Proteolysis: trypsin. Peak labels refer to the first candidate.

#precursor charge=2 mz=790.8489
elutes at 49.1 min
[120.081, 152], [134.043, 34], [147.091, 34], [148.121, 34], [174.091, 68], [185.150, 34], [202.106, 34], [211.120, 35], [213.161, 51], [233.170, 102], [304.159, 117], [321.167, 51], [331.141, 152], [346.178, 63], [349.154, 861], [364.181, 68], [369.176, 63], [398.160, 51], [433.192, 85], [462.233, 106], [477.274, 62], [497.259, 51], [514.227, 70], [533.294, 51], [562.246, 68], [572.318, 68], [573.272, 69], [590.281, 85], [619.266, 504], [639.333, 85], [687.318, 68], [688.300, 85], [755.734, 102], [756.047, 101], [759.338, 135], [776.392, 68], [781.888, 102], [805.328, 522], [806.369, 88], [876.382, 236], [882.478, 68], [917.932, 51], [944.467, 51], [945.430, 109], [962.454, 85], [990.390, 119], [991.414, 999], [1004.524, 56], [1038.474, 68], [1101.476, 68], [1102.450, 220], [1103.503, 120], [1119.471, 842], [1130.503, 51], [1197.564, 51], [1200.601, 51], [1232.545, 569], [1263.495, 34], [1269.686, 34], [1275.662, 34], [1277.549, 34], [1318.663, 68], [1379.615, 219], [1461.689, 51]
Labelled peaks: y2 (304.159) | y3 (433.192) | y4 (562.246) | y5 (619.266) | y6 (805.328) | y7 (876.382) | y8 (991.414) | y9 (1119.471) | y10 (1232.545) | y11 (1379.615) | b3 (349.154) | b4 (462.233) | b5 (590.281) | b8 (962.454) | b11 (1277.549) | y9-H2O (1101.476) | y9-NH3 (1102.450) | b3-H2O (331.141) | b5-NH3 (573.272) | b6-H2O (687.318) | b6-NH3 (688.300) | b7-NH3 (759.338) | b8-NH3 (945.430) | b10-H2O (1130.503) | a2 (174.091) | imm F (120.081)
Proposed peptides:
* NSFLQDAWGEEER [99%]
Mods: none; Calculated monoisotopic mass: 1579.6903 Da; Explained intensity: 73%; Bonds covered: 10 of 12; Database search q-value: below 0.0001; Residues whose order the peaks leave open: N1-S2, E12-R13